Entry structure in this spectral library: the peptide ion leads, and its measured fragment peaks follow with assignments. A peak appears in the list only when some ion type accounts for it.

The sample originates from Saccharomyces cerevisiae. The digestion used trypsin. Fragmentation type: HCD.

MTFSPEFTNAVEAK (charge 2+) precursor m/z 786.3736
(104.0531 27.8%) = immonium M
(120.0810 77.2%) = immonium F
(129.1025 41.1%) = y1-H2O
(147.1137 55.3%) = y1
(200.1404 19.6%) = y2-H2O
(201.1244 20.4%) = y2-NH3
(205.1015 29.6%) = a2
(215.0854 35.9%) = b2-H2O
(218.1513 20.8%) = y2
(233.0954 40.5%) = b2
(362.1543 35.5%) = b3-H2O
(553.2800 43.9%) = y10^2+
(732.3936 32.5%) = y7
(879.4537 24.5%) = y8
(1087.5583 23.5%) = y10-H2O
(1088.5560 27.2%) = y10-H2O isotope
(1105.5508 100.0%) = y10
(1192.5980 28.5%) = y11
Assignment confidence: secure

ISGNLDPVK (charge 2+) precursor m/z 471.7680
(129.1026 77.9%) = y1-H2O
(130.0872 42.4%) = y1-NH3
(147.1137 71.9%) = y1
(173.1295 44.6%) = a2
(201.1251 29.0%) = b2
(246.1836 10.9%) = y2
(343.2359 81.9%) = y3
(485.2719 46.1%) = b5
(571.3467 11.9%) = y5
(742.4197 56.2%) = y7
(829.4493 100.0%) = y8
Assignment confidence: secure

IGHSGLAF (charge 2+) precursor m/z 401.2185
(110.0716 19.6%) = immonium H
(120.0812 100.0%) = immonium F
(143.1195 4.0%) = a2
(166.0867 82.2%) = y1
(225.0998 4.0%) = int(HS)
(237.1240 8.0%) = y2
(282.1230 5.6%) = int(GHS)
(308.1738 4.7%) = b3
(395.2055 6.9%) = b4
(424.2335 6.5%) = a5
(434.2224 4.1%) = b5-H2O
(452.2281 14.6%) = b5
(537.3196 10.8%) = a6
(547.3015 6.8%) = b6-H2O
(565.3161 16.3%) = b6
(618.3403 5.4%) = b7-H2O
(636.3508 8.2%) = b7
Assignment confidence: probable